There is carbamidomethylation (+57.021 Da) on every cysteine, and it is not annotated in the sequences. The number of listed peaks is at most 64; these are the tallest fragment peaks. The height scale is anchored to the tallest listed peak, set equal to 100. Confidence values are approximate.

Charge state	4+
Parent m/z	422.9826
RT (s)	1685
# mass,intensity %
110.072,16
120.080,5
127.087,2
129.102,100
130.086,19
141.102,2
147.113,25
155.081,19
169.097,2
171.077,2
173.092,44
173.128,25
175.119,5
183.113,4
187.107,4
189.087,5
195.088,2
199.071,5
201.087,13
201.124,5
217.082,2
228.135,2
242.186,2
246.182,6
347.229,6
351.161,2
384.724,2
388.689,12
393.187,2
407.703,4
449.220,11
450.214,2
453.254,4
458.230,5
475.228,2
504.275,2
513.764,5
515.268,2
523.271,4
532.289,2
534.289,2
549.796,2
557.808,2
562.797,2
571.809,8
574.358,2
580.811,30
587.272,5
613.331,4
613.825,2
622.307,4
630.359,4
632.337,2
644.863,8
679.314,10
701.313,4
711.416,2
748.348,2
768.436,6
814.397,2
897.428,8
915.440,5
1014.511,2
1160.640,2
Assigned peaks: imm H 110.072, y(1)-H2O 129.102, y(1)-NH3 130.086, y(1) 147.113, a(2) 173.092, b(2) 201.087, y(2) 246.182, y(3) 347.229, y(7)²⁺ 384.724, internal PGTH 393.187, internal PGTHG 450.214, y(8)²⁺ 453.254, y(10)²⁺ 532.289, y(11)-H2O²⁺ 571.809, y(5) 574.358, y(11)²⁺ 580.811, internal PGTHGH 587.272, y(12)²⁺ 644.863, y(6) 711.416, y(7) 768.436
Sequences that fit:
1) AESLKPGTHGHNLTVK - 99%
Modified residues: none
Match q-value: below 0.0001
Protein match: Single-stranded DNA binding protein Ssb-like OB fold domain-containing protein (LOC101250522, A0A3Q7HF80)
Species: Solanum lycopersicum
Precursor neutral mass: 1687.901 Da
Order not shown by the fragments: A1-E2, S3-L4, G7-T8, N12-L13

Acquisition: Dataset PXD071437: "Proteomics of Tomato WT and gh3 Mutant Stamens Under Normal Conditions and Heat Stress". The sample was obtained from Solanum lycopersicum. Stamens ground, lysed in SDT buffer, FASP tryptic digestion, nano-UPLC coupled to Q Exactive Plus orbitrap mass spectrometer. Sample details: strain: Micro-Tom; material: stamens from 10 mm floral buds. Protein digestion was performed with trypsin.